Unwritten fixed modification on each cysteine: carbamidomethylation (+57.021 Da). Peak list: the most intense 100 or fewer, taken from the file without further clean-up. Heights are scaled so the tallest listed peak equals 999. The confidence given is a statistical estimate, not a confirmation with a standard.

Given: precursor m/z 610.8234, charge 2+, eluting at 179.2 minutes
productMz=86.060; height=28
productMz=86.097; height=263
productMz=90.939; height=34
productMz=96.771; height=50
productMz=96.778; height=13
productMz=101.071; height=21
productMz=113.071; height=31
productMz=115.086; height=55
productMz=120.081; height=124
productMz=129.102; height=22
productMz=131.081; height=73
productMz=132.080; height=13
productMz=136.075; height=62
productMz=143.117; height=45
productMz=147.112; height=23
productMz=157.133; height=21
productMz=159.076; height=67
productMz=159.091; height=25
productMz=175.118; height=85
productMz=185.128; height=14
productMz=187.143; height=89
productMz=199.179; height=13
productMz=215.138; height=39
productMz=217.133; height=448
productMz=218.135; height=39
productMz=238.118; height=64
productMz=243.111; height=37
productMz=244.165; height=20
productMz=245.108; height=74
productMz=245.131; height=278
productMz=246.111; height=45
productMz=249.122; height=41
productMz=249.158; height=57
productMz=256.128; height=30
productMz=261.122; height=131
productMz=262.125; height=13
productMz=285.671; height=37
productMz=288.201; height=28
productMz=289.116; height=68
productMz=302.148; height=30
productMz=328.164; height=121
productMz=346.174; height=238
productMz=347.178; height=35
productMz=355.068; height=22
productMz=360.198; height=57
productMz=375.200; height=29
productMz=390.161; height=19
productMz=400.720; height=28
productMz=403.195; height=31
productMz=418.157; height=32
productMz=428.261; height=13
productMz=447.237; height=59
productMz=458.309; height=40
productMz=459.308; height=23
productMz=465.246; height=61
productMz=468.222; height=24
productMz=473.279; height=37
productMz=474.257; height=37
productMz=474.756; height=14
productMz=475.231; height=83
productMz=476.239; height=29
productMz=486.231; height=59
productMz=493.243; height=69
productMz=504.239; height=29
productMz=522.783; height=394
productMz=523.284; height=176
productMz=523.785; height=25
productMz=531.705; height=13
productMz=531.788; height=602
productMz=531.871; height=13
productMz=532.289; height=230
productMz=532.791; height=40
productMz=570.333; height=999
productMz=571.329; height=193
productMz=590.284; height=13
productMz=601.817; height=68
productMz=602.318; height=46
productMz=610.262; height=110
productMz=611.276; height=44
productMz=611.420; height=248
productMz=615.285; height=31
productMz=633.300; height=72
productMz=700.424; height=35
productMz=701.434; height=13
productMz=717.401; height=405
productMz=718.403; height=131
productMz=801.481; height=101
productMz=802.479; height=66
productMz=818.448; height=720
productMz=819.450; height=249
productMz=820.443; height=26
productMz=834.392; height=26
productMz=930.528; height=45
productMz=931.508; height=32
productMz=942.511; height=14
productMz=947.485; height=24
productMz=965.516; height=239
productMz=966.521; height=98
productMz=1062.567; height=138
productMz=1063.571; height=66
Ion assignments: 86.097 = L/I immonium, 120.081 = F immonium, 131.081 = a2+, 159.076 = b2+, 175.118 = y1+, 238.118 = b3-H2O+, 249.122 = int(FT), 256.128 = b3+, 285.671 = y6++, 328.164 = int(TPF-H2O), 346.174 = int(TPF), 347.178 = int(TPF) isotope, 360.198 = y4+, 375.200 = a4+, 400.720 = y8-H2O++, 403.195 = b4+, 473.279 = y5+, 474.257 = y9-H2O++, 474.756 = y9-H2O++ isotope, 486.231 = b5-H2O+, 493.243 = int(PFTF), 504.239 = b5+, 522.783 = y10-H2O++, 523.284 = y10-H2O++ isotope, 523.785 = y10-H2O++ 2nd isotope, 531.788 = y10++, 532.289 = y10++ isotope, 532.791 = y10++ 2nd isotope, 570.333 = y6+, 601.817 = parent-H2O++, 602.318 = parent-H2O++ isotope, 633.300 = b6-H2O+, 717.401 = y7+, 718.403 = y7+ isotope, 818.448 = y8+, 819.450 = y8+ isotope, 965.516 = y9+, 966.521 = y9+ isotope, 1062.567 = y10+, 1063.571 = y10+ isotope
Hits:
* GTPFTFPLGAGR	99%
Chemical formula: C57H85N15O15
Precursor mass error: -2.2 ppm
Explained intensity: 65%
Bond coverage: 8 of 11
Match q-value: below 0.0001
Measured neutral mass: 1219.632 Da
Order taken from the database: G1-T2, G9-G11

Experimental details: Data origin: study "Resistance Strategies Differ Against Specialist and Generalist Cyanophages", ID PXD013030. Recorded for this sample: organism: Synechococcus; treatment: cyanophage infection. The sample was digested using trypsin. Peptides were fragmented with HCD and the spectra were recorded on Q Exactive.